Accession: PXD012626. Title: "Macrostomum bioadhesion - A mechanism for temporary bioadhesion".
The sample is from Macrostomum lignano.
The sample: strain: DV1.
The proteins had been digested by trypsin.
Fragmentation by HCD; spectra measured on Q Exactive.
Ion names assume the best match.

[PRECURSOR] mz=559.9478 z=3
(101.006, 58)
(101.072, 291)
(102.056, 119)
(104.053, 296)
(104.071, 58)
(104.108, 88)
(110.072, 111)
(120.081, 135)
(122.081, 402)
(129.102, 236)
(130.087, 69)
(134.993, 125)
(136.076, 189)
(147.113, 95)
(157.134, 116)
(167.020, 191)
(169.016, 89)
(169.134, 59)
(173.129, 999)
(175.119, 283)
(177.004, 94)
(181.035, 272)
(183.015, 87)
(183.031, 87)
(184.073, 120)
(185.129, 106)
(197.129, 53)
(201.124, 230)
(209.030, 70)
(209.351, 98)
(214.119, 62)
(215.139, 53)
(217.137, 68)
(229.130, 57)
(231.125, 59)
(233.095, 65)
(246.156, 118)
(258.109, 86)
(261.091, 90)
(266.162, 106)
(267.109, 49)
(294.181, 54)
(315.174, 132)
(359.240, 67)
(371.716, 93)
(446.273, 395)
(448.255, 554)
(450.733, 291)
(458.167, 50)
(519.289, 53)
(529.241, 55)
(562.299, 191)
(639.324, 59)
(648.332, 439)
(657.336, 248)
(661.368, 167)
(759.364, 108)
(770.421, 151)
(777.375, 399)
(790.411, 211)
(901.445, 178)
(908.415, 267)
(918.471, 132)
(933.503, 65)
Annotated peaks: 175.119 y1+, 246.156 y2+, 359.240 y3+, 446.273 y4+, 648.332 y6+, 777.375 y7+, 908.415 y8+, 266.162 b2+, 657.336 b5+, 770.421 b6+, 229.130 y2-NH3+, 759.364 y7-H2O+, 639.324 b5-H2O+, 529.241 int. HEYV, 102.056 immonium E, 104.053 immonium M, 110.072 immonium H, 136.076 immonium Y
Peptide call: KHEYVIMESDSLAR
Estimated probability: 99%
Other candidates: nothing close
Mods: none | Error: +1.4 ppm | Matched intensity: 33% | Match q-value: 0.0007 | Source protein: Glycine cleavage system H protein (A0A1I8H0W8) | Organism: Macrostomum lignano | Observed mass: 1676.822 Da | Order not shown by the fragments: K1-H2, E3-V5, S9-D10